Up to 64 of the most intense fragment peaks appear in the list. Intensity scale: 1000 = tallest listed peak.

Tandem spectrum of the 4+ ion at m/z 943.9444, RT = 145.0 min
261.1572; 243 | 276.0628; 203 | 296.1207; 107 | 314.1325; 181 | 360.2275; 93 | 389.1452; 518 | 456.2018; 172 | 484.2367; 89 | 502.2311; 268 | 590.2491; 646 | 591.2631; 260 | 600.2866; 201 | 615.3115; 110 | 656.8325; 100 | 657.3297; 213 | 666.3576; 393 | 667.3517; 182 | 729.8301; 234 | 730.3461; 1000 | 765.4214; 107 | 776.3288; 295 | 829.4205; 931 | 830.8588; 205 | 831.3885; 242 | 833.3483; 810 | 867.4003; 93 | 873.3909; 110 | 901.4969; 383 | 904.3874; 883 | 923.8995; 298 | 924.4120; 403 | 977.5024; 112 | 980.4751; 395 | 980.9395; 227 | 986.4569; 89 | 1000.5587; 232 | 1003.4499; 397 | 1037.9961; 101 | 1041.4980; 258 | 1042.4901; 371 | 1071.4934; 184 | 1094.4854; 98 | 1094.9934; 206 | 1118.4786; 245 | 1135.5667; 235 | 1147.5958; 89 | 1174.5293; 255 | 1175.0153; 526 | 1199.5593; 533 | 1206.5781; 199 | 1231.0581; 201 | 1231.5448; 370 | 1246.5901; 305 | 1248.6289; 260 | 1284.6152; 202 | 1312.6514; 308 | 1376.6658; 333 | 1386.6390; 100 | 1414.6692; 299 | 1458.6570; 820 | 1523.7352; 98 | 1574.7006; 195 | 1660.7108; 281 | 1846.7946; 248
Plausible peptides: {"IM[Oxidation]RPTDVPDTGLLC[Carbamidomethyl]DLLWSDPDKDVAGWGENDR": "99%"}
Elemental formula: C162H250N44O56S2 | Mass error: -0.6 ppm | Bond coverage: 17 of 32 | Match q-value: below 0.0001 | Order taken from the database: I1-D6, P8-D9, T10-G11, L13-C14, D15-L17, S19-D20, G29-R33
Explained peaks:
b(6)+ 730.3461
b(7)+ 829.4205
y(8)+ 904.3874
y(13)+ 1458.6570
y(7)+ 833.3483
y(5)+ 590.2491
b(11)+ 1199.5593
internal LC[Carbamidomethyl]D 389.1452
y(9)+ 1003.4499
b(6)-CH4SO+ 666.3576
b(12)+ 1312.6514
y(11)+ 1246.5901
y(16)++ 923.8995
y(6)+ 776.3288
y(15)+ 1660.7108
y(9)++ 502.2311
b(9)+ 1041.4980
y(16)+ 1846.7946
y(10)+ 1118.4786
b(11)-CH4SO+ 1135.5667
y(13)++ 729.8301
y(19)++ isotope 1094.9934
y(15)++ 830.8588
internal C[Carbamidomethyl]D 276.0628
y(21)++ 1231.0581
b(11)++ 600.2866
b(21)++ 1206.5781
internal PTD 314.1325
b(9)-CH4SO+ 977.5024
internal PTD-H2O 296.1207
b(7)-CH4SO+ 765.4214
b(12)++ 656.8325
y(19)++ 1094.4854
internal PDTGL 484.2367

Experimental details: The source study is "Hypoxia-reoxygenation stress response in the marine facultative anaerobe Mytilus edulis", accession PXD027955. This sample is of Mytilus edulis origin. Peptides were generated by digestion with trypsin. Acquired on Q Exactive.